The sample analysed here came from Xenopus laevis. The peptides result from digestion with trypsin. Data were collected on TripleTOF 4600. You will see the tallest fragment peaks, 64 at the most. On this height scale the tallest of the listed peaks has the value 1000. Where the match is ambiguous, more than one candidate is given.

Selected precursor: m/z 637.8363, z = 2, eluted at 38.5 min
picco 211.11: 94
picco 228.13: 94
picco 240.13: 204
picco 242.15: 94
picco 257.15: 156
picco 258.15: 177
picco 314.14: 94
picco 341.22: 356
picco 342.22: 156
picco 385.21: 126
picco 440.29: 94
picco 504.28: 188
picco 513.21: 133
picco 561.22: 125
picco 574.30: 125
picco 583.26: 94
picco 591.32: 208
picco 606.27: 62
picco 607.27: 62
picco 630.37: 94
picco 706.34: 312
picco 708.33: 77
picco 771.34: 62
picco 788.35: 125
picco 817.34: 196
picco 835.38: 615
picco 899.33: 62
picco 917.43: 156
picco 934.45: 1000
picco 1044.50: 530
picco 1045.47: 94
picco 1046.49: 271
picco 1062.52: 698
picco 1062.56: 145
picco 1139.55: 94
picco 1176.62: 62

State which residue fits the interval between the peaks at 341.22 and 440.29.
The peaks are 99.07 apart, matching valine (V) with residue mass 99.07.

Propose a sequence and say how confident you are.
VLQVEDSTQQK [firm]

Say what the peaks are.
y4 (504.28) | y5 (591.32) | y6 (706.34) | y7 (835.38) | y8 (934.45) | y9 (1062.52) | b3 (341.22) | b4 (440.29) | y2-NH3 (258.15) | y8-NH3 (917.43) | y9-H2O (1044.50) | y9-NH3 (1045.47) | QV internal (228.13)

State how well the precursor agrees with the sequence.
Since the calculated m/z is 637.8330, the error works out to +5.2 ppm.